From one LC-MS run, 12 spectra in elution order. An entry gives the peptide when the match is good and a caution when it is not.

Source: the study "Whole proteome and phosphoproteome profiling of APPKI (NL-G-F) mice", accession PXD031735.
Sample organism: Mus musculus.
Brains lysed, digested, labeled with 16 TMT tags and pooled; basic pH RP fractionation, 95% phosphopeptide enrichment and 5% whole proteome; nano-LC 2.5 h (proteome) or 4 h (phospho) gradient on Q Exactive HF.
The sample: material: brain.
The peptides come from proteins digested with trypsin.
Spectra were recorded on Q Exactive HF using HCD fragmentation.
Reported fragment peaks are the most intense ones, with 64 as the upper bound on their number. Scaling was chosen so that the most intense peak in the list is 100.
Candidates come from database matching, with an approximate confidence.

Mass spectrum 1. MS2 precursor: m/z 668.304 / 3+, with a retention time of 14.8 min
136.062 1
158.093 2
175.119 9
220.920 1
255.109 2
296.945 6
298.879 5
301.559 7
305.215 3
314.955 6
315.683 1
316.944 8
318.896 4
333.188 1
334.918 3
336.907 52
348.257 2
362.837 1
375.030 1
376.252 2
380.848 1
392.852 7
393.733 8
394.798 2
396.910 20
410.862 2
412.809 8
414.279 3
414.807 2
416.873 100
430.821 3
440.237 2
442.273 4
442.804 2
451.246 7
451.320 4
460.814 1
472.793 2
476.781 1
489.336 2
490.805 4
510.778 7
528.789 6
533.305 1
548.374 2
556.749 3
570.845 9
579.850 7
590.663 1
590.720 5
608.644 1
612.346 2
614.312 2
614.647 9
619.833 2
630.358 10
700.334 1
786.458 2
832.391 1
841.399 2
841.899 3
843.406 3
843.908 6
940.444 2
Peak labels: 175.119 is y1 +R | 333.188 is y3 +SA | 533.305 is y5 +SI | 630.358 is y6 +P | 315.683 is y6 2+ | 786.458 is y7 +R | 393.733 is y7 2+ | 451.246 is y8 2+ +D | 442.273 is b1 +[TMTpro]-H | 158.093 is y1-NH3 | 612.346 is y6-H2O | 414.279 is a1 | 305.215 is tag ion
First choice: [TMTpro]-HS[Phospho]SGSM[Oxidation]DDRPSISAR, about even; [TMTpro]-HSS[Phospho]GSM[Oxidation]DDRPSISAR, less likely; [TMTpro]-HSSGS[Phospho]M[Oxidation]DDRPSISAR, less likely
The doubt is over which residue is modified.

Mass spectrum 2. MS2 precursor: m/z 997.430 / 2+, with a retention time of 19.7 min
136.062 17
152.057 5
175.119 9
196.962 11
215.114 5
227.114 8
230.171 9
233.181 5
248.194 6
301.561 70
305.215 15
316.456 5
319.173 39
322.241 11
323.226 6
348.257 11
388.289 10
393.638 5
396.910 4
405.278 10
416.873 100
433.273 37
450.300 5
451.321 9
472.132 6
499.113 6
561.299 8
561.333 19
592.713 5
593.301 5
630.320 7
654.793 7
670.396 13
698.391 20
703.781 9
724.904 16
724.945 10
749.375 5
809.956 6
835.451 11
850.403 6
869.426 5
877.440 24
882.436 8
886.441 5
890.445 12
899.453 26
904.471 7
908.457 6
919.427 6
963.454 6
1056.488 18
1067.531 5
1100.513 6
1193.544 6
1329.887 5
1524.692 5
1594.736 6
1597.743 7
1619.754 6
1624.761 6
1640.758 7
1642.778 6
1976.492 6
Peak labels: 319.173 is y3 +SRG | 561.299 is y5 +LE | 433.273 is b1 +[TMTpro]-Q | 561.333 is b2 +Q | 698.391 is b3 +H | 835.451 is b4 +H | 215.114 is y2-NH3 | 630.320 is y6-H3PO4 | 904.471 is b5-H3PO4 | 1067.531 is b6-H3PO4 | 405.278 is a1 | 670.396 is a3 | 305.215 is tag ion
First choice: [TMTpro]-QQHHS[Phospho]YTS[Phospho]LESRG, about even; [TMTpro]-QQHHS[Phospho]Y[Phospho]TSLESRG, less likely; [TMTpro]-QQHHSYT[Phospho]S[Phospho]LESRG, less likely
The doubt is over which residue is modified.

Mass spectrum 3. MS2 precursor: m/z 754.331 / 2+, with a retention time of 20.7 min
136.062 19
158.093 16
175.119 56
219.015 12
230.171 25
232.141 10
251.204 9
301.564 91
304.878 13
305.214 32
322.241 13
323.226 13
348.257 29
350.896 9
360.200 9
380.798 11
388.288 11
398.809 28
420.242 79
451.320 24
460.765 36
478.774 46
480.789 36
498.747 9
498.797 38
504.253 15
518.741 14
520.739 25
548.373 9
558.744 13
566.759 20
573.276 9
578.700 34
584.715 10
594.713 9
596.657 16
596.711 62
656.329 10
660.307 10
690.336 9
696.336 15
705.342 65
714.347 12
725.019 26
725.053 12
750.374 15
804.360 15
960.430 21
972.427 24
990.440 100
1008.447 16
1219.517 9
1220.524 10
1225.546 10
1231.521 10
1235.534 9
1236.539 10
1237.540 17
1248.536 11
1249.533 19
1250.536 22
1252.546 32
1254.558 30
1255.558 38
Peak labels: 175.119 is y1 +R | 232.141 is y2 +G | 360.200 is y3 +Q | 504.253 is y5 +GS | 420.242 is b1 +[TMTpro]-D | 750.374 is b4 +WGS | 158.093 is y1-NH3 | 573.276 is y6-H3PO4 | 660.307 is y7-H3PO4 | 804.360 is y9-H3PO4 | 990.440 is y10-H3PO4 | 705.342 is parent-H3PO4 2+ | 305.214 is tag ion
First choice: [TMTpro]-DWGSSS[Phospho]GSQGR, more likely than not; [TMTpro]-DWGSS[Phospho]SGSQGR, less likely
The doubt is over which residue is modified.

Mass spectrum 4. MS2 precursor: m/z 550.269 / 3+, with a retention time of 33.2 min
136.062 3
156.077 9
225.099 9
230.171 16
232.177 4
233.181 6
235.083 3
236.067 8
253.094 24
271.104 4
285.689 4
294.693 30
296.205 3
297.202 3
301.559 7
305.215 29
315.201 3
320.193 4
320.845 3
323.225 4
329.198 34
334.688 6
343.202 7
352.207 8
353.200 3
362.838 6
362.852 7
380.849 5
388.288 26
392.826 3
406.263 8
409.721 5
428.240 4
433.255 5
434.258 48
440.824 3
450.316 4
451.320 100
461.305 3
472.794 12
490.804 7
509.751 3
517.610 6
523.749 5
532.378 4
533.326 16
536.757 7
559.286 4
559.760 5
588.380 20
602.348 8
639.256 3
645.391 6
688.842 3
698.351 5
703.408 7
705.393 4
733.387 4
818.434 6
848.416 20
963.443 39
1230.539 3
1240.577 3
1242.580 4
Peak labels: 451.320 is y1 +K[TMTpro] | 588.380 is y2 +H | 294.693 is y2 2+ | 703.408 is y3 +D | 352.207 is y3 2+ | 818.434 is y4 +D | 409.721 is y4 2+ | 434.258 is b1 +[TMTpro]-E | 533.326 is b2 +V | 343.202 is y3-H2O 2+ | 509.751 is y6-H3PO4 2+ | 559.286 is y7-H3PO4 2+ | 602.348 is b3-H3PO4 | 733.387 is b4-H3PO4 | 848.416 is b5-H3PO4 | 963.443 is b6-H3PO4 | 406.263 is a1 | 517.610 is parent-H3PO4 3+ | 225.099 is DH-CO internal | 253.094 is DH internal | 305.215 is tag ion
First choice: [TMTpro]-EVS[Phospho]MDDHK[TMTpro], almost certain
Backbone bonds with an ion: 6 of 7
Order not shown by the fragments: S3-M4

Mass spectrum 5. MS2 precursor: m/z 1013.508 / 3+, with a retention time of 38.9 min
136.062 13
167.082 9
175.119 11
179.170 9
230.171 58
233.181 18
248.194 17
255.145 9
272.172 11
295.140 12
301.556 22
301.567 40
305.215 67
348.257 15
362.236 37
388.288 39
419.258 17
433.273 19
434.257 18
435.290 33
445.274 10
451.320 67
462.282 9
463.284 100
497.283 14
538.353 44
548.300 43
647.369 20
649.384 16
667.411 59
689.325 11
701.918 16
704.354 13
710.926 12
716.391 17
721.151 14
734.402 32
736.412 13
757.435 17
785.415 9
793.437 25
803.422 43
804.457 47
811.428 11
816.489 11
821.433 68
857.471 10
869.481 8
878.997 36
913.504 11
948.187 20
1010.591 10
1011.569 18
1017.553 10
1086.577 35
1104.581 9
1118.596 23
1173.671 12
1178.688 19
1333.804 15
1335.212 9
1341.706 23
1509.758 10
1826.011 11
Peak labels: 451.320 is y1 +K[TMTpro] | 538.353 is y2 +S | 804.457 is y4 +HE | 1333.804 is y6 +PK[TMTpro] | 667.411 is y6 2+ | 362.236 is b1 +[TMTpro]-G | 463.284 is b2 +T | 647.369 is b4 +PS | 734.402 is b5 +S | 821.433 is b6 +S | 1017.553 is b8 +PV | 649.384 is y3-H2O | 701.918 is y7-H3PO4 2+ | 878.997 is y10-H3PO4 2+ | 445.274 is b2-H2O | 716.391 is b5-H2O | 803.422 is b6-H2O | 1086.577 is b9-H3PO4 | 435.290 is a2 | 793.437 is a6 | 305.215 is tag ion
First choice: [TMTpro]-GTPSSSPVS[Phospho]PQES[Phospho]PK[TMTpro]HESK[TMTpro], almost certain
Backbone bonds with an ion: 10 of 18
Order not shown by the fragments: P3-S4, P7-V8, S9-S13, P14-K15, H16-E17

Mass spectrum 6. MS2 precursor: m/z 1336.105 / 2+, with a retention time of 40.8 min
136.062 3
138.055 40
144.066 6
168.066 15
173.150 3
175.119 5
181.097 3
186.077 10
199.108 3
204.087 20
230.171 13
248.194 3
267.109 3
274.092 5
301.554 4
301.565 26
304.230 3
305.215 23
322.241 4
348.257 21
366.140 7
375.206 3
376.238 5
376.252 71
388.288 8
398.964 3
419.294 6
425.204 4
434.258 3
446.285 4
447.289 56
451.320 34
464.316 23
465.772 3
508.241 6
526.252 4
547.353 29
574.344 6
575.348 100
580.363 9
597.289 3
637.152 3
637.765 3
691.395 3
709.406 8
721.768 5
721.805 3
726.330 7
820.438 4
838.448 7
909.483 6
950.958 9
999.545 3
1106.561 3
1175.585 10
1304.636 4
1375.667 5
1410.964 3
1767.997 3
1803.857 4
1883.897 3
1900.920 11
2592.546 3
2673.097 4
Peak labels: 451.320 is y1 +K[TMTpro] | 580.363 is y2 +E | 709.406 is y3 +E | 838.448 is y4 +E | 909.483 is y5 +A | 376.252 is b1 +[TMTpro]-A | 447.289 is b2 +A | 575.348 is b3 +Q | 999.545 is b7 | 691.395 is y3-H2O | 820.438 is y4-H2O | 1106.561 is y7-H3PO4 | 348.257 is a1 | 419.294 is a2 | 547.353 is a3 | 181.097 is PT-H2O internal | 199.108 is PT internal | 425.204 is PPTE internal | 526.252 is PPTET internal | 597.289 is PPTETA internal | 305.215 is tag ion
First choice: [TMTpro]-AAQPPTETAES[Phospho]S[Phospho]QAEEEK[TMTpro], about even; [TMTpro]-AAQPPTET[Phospho]AESS[Phospho]QAEEEK[TMTpro], about even; [TMTpro]-AAQPPTET[Phospho]AES[Phospho]SQAEEEK[TMTpro], less likely
The doubt is over which residue is modified.

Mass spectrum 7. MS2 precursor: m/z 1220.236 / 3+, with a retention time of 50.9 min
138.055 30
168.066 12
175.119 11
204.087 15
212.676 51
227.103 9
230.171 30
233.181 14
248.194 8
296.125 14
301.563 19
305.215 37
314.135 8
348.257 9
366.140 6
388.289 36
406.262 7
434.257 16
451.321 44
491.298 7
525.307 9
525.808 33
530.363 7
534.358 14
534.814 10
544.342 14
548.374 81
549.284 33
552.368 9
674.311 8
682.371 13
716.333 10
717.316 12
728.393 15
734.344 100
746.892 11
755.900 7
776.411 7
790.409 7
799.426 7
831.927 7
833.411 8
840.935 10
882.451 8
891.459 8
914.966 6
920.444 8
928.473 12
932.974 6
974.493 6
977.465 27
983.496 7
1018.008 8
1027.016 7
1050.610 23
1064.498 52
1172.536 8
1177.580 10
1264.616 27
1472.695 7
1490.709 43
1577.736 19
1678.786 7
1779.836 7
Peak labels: 175.119 is y1 +R | 734.344 is y8 | 833.411 is y9 +V | 920.444 is y10 +S | 977.465 is y11 +G | 1064.498 is y12 +S | 1177.580 is y13 +I | 1264.616 is y14 +S | 1490.709 is y16 +PE | 1577.736 is y17 +S | 1678.786 is y18 +T | 1779.836 is y19 +T | 434.257 is b1 +[TMTpro]-E | 549.284 is b2 +D | 491.298 is b3 2+ +K[TMTpro] | 716.333 is y8-H2O | 717.316 is y8-NH3 | 1472.695 is y16-H2O | 1050.610 is b4-H3PO4 | 525.808 is b4-H3PO4 2+ | 682.371 is b7-H3PO4 2+ | 746.892 is b8-H3PO4 2+ | 790.409 is b9-H3PO4 2+ | 840.935 is b10-H3PO4 2+ | 891.459 is b11-H3PO4 2+ | 406.262 is a1 | 227.103 is PE internal | 296.125 is PSE-H2O internal | 314.135 is PSE internal | 305.215 is tag ion
First choice: [TMTpro]-EDK[TMTpro]S[Phospho]PSEESTTTTSPESISGSVPSSGSSGR, more likely than not; [TMTpro]-EDK[TMTpro]SPS[Phospho]EESTTTTSPESISGSVPSSGSSGR, less likely
The doubt is over which residue is modified.

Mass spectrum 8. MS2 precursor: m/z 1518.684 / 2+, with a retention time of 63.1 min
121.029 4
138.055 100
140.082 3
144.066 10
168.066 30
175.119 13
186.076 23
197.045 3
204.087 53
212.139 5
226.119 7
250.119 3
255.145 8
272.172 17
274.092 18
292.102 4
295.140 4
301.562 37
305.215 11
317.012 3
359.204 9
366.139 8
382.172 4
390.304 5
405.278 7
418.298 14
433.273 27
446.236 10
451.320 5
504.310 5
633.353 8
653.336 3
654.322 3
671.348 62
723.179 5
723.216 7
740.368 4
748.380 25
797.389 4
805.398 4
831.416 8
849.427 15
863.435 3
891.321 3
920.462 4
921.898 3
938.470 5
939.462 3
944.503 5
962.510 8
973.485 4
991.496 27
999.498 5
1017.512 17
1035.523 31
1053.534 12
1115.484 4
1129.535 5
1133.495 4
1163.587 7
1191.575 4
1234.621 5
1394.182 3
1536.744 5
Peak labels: 175.119 is y1 +R | 272.172 is y2 +P | 359.204 is y3 +S | 446.236 is y4 +S | 671.348 is y6 +PQ | 1133.495 is y10 | 433.273 is b1 +[TMTpro]-Q | 504.310 is b2 +A | 633.353 is b3 +E | 748.380 is b4 +D | 849.427 is b5 +T | 962.510 is b6 +I | 1163.587 is b8 +SN | 1234.621 is b9 +A | 1536.744 is b12 +SSQ | 255.145 is y2-NH3 | 653.336 is y6-H2O | 654.322 is y6-NH3 | 740.368 is y7-H3PO4 | 938.470 is y9-H3PO4 | 1035.523 is y10-H3PO4 | 1115.484 is y10-H2O | 831.416 is b5-H2O | 944.503 is b6-H2O | 405.278 is a1 | 305.215 is tag ion
First choice: [TMTpro]-QAEDTISNASSQLSS[Phospho]PPTS[Phospho]PQSSPR, highly likely; [TMTpro]-QAEDTISNASSQLS[Phospho]SPPTS[Phospho]PQSSPR, less likely
The doubt is over which residue is modified.
Backbone bonds with an ion: 15 of 24
Order not shown by the fragments: S7-N8, S10-Q12, L13-S15, P16-S19, P20-Q21

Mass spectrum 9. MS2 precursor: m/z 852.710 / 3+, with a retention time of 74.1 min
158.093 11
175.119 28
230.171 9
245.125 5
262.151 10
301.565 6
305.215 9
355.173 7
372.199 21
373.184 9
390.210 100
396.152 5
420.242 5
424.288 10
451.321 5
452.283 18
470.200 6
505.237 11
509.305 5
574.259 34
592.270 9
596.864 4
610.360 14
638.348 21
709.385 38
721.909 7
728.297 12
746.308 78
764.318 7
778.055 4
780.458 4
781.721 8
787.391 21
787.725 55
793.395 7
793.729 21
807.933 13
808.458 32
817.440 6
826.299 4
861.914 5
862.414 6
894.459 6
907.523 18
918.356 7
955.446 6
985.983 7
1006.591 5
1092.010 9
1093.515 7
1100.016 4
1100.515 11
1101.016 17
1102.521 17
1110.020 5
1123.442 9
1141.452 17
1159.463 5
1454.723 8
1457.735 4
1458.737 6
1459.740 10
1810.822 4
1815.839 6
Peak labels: 175.119 is y1 +R | 262.151 is y2 +S | 390.210 is y3 +Q | 505.237 is y4 +D | 452.283 is b1 +[TMTpro]-F | 509.305 is b2 +G | 638.348 is b3 +E | 709.385 is b4 +A | 808.458 is b5 +V | 907.523 is b6 +V | 1006.591 is b7 +V | 610.360 is b9 2+ +GR | 158.093 is y1-NH3 | 245.125 is y2-NH3 | 372.199 is y3-H2O | 373.184 is y3-NH3 | 574.259 is y5-H3PO4 | 746.308 is y7-H3PO4 | 918.356 is y9-H3PO4 | 721.909 is b12-H3PO4 2+ | 807.933 is b14-H3PO4 2+ | 424.288 is a1 | 780.458 is a5 | 305.215 is tag ion
First choice: [TMTpro]-FGEAVVVGRPGS[Phospho]GDGDS[Phospho]DQSR, almost certain
Backbone bonds with an ion: 12 of 20
Order not shown by the fragments: G8-R9, P10-S17

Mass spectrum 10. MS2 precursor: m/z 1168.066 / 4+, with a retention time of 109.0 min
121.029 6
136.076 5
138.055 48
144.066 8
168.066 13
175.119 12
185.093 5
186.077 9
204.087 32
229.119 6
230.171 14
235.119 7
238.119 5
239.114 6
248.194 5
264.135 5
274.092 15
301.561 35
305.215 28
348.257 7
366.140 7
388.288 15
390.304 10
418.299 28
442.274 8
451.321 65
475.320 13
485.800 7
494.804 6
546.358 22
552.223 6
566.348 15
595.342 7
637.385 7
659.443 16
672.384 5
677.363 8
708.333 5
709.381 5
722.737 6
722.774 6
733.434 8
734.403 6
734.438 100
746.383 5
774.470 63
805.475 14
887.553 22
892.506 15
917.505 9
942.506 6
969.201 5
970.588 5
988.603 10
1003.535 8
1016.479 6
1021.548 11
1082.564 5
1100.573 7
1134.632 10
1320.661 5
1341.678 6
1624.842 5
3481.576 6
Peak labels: 451.321 is y1 +K[TMTpro] | 566.348 is y2 +D | 637.385 is y3 +A | 734.438 is y4 +P | 805.475 is y5 +A | 892.506 is y6 +S | 1021.548 is y7 +E | 1134.632 is y8 +L | 917.505 is y15 2+ | 418.299 is b1 +[TMTpro]-I | 475.320 is b2 +G | 546.358 is b3 +A | 659.443 is b4 +L | 774.470 is b5 +D | 887.553 is b6 +L | 988.603 is b7 +T | 1624.842 is b14 | 1003.535 is y7-H2O | 970.588 is b7-H2O | 390.304 is a1 | 185.093 is SP internal | 229.119 is LD internal | 235.119 is PH internal | 239.114 is TH internal | 305.215 is tag ion
First choice: [TMTpro]-IGALDLTNSSSSSSPTTTTHS[Phospho]PAAS[Phospho]PPPHTAVLESAPADK[TMTpro], less likely

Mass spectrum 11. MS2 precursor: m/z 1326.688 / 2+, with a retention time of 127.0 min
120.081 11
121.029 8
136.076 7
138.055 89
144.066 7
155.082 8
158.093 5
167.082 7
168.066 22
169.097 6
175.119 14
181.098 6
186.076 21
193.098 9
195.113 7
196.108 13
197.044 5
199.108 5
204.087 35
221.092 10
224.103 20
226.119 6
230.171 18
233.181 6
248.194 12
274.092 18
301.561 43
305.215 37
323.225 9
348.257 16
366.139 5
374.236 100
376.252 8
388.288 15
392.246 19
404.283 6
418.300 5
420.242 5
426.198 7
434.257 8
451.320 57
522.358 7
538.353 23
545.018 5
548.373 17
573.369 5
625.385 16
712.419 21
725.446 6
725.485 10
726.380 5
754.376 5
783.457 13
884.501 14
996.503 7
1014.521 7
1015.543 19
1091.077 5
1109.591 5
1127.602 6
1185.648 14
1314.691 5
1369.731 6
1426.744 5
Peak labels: 451.320 is y1 +K[TMTpro] | 538.353 is y2 +S | 625.385 is y3 +S | 712.419 is y4 +S | 783.457 is y5 +A | 884.501 is y6 +T | 1015.543 is y7 +M | 1185.648 is y9 +GI | 1314.691 is y10 +E | 1091.077 is y19 2+ | 1014.521 is b8-H3PO4 | 1127.602 is b9-H3PO4 | 1369.731 is b11-H3PO4 | 1426.744 is b12-H3PO4 | 426.198 is PPSGS internal | 305.215 is tag ion
First choice: [TMTpro]-S[Phospho]PPSGSQSLLEGIMTASSSK[TMTpro], about even; [TMTpro]-SPPS[Phospho]GSQSLLEGIMTASSSK[TMTpro], less likely; [TMTpro]-SPPSGS[Phospho]QSLLEGIMTASSSK[TMTpro], less likely; [TMTpro]-SPPSGSQS[Phospho]LLEGIMTASSSK[TMTpro], less likely
The doubt is over which residue is modified.

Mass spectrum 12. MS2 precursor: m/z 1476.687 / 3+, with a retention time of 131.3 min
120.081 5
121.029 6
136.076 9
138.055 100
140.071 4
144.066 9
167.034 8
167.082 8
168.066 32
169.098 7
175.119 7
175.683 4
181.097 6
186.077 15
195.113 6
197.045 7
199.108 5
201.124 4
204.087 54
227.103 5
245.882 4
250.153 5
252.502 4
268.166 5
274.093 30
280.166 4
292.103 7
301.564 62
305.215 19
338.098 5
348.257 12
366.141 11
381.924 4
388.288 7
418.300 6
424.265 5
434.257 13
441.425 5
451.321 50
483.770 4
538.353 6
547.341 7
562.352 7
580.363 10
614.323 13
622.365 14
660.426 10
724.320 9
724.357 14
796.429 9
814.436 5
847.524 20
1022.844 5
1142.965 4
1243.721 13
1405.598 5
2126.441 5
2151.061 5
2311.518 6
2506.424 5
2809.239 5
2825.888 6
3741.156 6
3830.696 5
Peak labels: none made
First choice: unassigned